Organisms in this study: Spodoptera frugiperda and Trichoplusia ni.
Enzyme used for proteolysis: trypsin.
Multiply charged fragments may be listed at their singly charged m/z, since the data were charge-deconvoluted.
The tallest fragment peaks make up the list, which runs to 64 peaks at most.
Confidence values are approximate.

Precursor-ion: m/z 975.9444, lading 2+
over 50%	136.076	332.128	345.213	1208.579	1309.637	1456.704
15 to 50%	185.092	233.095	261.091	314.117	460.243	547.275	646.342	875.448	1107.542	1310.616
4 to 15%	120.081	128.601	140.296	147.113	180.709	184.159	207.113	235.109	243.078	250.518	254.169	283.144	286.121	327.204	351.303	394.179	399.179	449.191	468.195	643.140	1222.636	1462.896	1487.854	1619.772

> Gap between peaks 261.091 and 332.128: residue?
The gap amounts to 71.037; the matching residue is alanine (A) at residue mass 71.037.

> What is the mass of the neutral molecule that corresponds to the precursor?
Evaluating 2 × (m/z − 1.00728) gives 1949.874 Da.

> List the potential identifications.
* EMAYFTTMTTQVSDPTK: very high, 99%

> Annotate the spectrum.
147.113: y1+ +K | 345.213: y3+ +PT | 460.243: y4+ +D | 547.275: y5+ +S | 646.342: y6+ +V | 875.448: y8+ +TQ | 1107.542: y10+ +MT | 1208.579: y11+ +T | 1309.637: y12+ +T | 1456.704: y13+ +F | 1619.772: y14+ +Y | 261.091: b2+ +EM | 332.128: b3+ +A | 327.204: y3-H2O+ | 243.078: b2-H2O+ | 314.117: b3-H2O+ | 233.095: a2+ | 207.113: internal AY-CO | 235.109: internal AY | 120.081: F immonium | 136.076: Y immonium